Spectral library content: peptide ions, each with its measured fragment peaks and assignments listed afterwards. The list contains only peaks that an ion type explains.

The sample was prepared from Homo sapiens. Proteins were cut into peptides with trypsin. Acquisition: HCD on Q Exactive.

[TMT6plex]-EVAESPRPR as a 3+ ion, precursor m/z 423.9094
-----
911.509,11.6% "y8"
894.477,5.0% "y8-NH3"
812.438,18.3% "y7"
795.413,19.0% "y7-NH3"
745.389,5.8% "b5"
724.377,14.1% "y6-NH3"
658.361,74.3% "b4"
630.366,7.4% "a4"
612.356,11.6% "y5"
595.331,44.7% "y5-NH3"
529.318,100.0% "b3"
525.325,13.0% "y4"
508.299,77.1% "y4-NH3"
501.324,7.6% "a3"
499.776,6.7% "b7++"
458.281,94.0% "b2"
456.256,37.3% "y8++"
430.287,20.5% "a2"
417.905,13.1% "p-H2O+++"
411.246,6.3% "y3-NH3"
406.722,17.4% "y7++"
359.213,68.6% "b1"
331.218,12.4% "a1"
306.682,81.1% "y5++"
298.170,12.9% "y5-NH3++"
272.171,42.9% "y2"
263.166,12.7% "y4++"
255.145,27.9% "y2-NH3"
254.653,28.7% "y4-NH3++"
254.160,16.6% "y2-H2O"
230.170,66.1% "intact tag"
201.087,7.4% "internal-AE"
175.119,53.4% "y1"
158.092,7.2% "y1-NH3"
-----
Assignment confidence: 0.99

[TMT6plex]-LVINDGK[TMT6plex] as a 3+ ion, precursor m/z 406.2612
-----
662.366,2.3% "y4"
645.338,8.1% "y4-NH3"
555.407,18.0% "b3"
548.324,14.1% "y3"
530.317,1.9% "y3-H2O"
442.322,93.2% "b2"
433.296,40.4% "y2"
414.328,18.0% "a2"
376.275,39.1% "y1"
343.254,100.0% "b1"
315.259,25.0% "a1"
230.170,78.7% "intact tag"
230.077,3.4% "internal-ND"
-----
Assignment confidence: 0.99

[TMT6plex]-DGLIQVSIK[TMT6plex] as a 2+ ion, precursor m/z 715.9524
-----
1086.711,10.3% "y8"
1055.632,6.6% "b8"
916.602,10.6% "y6"
803.518,32.0% "y5"
707.445,5.3% "p-NH3++"
628.387,28.7% "b4"
600.392,8.6% "a4"
515.303,55.8% "b3"
489.361,2.5% "y2"
487.307,35.4% "a3"
402.218,30.0% "b2"
376.275,64.1% "y1"
345.197,31.4% "b1"
230.170,100.0% "intact tag"
-----
Assignment confidence: 0.95